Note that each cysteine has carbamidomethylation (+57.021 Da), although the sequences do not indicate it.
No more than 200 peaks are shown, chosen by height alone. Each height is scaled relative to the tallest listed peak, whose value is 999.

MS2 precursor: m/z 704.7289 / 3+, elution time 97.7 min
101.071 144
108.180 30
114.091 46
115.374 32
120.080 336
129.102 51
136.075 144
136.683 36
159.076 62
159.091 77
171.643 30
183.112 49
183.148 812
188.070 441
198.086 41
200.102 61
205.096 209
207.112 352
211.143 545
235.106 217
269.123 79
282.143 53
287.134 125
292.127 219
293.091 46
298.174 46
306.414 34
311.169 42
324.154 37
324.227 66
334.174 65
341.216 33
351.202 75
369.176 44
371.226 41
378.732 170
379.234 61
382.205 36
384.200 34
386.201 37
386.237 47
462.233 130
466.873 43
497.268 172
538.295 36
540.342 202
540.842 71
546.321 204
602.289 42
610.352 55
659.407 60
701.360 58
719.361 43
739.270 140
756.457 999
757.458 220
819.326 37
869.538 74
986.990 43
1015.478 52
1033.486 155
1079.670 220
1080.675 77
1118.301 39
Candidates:
* SFVQGTVADGAPIIPISAQLK (probable)
Chemical formula: C96H158N24O29 | Theoretical neutral mass: 2111.1627 Da | Intensity explained: 74% | Cleavages seen: 9 of 20 | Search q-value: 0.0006
Assignments: immonium Q 101.07, immonium F 120.08, y_1-H2O 129.10, internal GT 159.08, internal PI-CO 183.15, internal AQ 200.10, a_2 207.11, internal PI 211.14, b_2 235.11, internal QGT-H2O 269.12, internal QGT 287.13, internal PIS 298.17, internal PII 324.23, b_3 334.17, y_3-NH3 371.23, y_7 2+ 378.73, y_7 2+ isotope 379.23, internal VQGT 386.20, b_4 462.23, internal PISAQ 497.27, y_10 2+ 540.34, y_10 2+ isotope 540.84, y_5 546.32, b_6-H2O 602.29, internal PISAQL 610.35, y_6 659.41, b_7-H2O 701.36, b_7 719.36, y_7 756.46, y_7 isotope 757.46, y_8 869.54, b_11-H2O 1015.48, b_11 1033.49, y_10 1079.67, y_10 isotope 1080.68

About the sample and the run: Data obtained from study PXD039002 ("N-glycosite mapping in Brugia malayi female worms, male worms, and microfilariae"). The specimen is from Brugia malayi. The sample: material: whole worms; time: adult female; treatment: PNGase F deglycosylation in 18O water; extract: total tryptic peptides (no enrichment). Proteolysis: trypsin. Fragmentation: HCD; instrument: Q Exactive.